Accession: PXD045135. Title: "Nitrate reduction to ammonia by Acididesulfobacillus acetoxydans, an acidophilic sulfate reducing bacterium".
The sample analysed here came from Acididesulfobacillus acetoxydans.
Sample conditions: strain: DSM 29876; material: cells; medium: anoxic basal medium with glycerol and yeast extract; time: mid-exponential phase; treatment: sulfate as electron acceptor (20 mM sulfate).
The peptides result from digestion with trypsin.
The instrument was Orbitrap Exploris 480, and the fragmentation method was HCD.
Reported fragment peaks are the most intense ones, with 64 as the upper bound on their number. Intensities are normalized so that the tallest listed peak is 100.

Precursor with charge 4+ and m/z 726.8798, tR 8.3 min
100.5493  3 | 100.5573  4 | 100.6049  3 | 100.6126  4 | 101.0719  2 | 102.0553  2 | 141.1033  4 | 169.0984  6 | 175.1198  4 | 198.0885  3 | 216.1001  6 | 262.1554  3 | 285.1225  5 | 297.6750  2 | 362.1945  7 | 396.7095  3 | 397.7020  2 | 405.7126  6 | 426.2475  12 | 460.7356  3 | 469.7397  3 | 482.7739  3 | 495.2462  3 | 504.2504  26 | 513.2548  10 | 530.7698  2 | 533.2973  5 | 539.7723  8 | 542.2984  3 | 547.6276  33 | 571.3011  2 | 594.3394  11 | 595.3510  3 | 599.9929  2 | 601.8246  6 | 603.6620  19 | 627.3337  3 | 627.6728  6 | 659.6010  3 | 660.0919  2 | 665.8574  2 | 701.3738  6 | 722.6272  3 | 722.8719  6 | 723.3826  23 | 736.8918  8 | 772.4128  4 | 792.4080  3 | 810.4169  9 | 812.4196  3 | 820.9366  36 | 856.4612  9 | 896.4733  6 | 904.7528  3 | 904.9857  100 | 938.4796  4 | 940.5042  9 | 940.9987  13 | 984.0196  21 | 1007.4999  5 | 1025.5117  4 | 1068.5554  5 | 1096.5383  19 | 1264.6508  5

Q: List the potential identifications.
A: RAPTPAESQSAPAPAAAQHTPAPAARPER
Match confidence: 0.99

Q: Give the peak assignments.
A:
175.1198  y1+
482.7739  y9++
533.2973  y10++
601.8246  y11++
665.8574  y12++
701.3738  y13++
736.8918  y14++
772.4128  y15++
820.9366  y16++
547.6276  y16+++
856.4612  y17++
571.3011  y17+++
904.9857  y18++
603.6620  y18+++
940.5042  y19++
627.3337  y19+++
984.0196  y20++
426.2475  b4+
262.1554  b5++
594.3394  b6+
297.6750  b6++
723.3826  b7+
362.1945  b7++
810.4169  b8+
405.7126  b8++
938.4796  b9+
469.7397  b9++
1025.5117  b10+
513.2548  b10++
1096.5383  b11+
1264.6508  b13+
812.4196  y16-NH3++
896.4733  y18-NH3++
792.4080  b8-H2O+
396.7095  b8-H2O++
460.7356  b9-H2O++
1007.4999  b10-H2O+
504.2504  b10-H2O++
539.7723  b11-H2O++
1068.5554  a11+
722.6272  p-NH3++++
141.1033  int. AP-CO
169.0984  int. AP
198.0885  int. SQ-H2O
216.1001  int. SQ
101.0719  immonium Q
102.0553  immonium E
722.8719  p-NH3++++ isotope
940.9987  y19++ isotope